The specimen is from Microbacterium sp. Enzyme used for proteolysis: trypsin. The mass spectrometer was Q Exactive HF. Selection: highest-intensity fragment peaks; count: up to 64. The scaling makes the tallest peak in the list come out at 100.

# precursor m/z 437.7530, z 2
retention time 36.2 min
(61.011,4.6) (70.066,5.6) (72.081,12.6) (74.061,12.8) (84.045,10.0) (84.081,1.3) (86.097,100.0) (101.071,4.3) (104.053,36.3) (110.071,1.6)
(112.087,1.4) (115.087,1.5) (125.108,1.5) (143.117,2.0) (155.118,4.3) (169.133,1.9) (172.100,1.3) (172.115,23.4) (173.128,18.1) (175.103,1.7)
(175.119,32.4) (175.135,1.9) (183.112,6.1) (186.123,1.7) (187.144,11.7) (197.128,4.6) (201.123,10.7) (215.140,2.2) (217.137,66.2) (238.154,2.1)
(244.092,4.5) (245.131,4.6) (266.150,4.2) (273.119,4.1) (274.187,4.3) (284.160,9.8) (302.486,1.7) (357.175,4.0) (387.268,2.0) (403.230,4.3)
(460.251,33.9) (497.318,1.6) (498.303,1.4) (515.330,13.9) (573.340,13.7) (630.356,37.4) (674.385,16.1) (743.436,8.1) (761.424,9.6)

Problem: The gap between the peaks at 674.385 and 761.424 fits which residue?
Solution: That is a gap of 87.039, so it matches serine (S) (residue mass 87.032).

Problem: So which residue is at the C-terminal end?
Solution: That is arginine (R).

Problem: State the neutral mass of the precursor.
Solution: Evaluating 2 × (m/z − 1.00728) gives 873.491 Da.

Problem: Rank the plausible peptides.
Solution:
1. LSTLGLDR (secure)

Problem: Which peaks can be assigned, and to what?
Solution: immonium T at 74.061, immonium L/I at 86.097, immonium R-NH3 at 112.087, a2+ at 173.128, y1+ at 175.119, b2-H2O+ at 183.112, internal-TL-CO at 187.144, internal-TL-H2O at 197.128, b2+ at 201.123, internal-TL at 215.140, y2-NH3+ at 273.119, b3-H2O+ at 284.160, y3+ at 403.230, y4+ at 460.251, y5+ at 573.340, y6+ at 674.385, y7+ at 761.424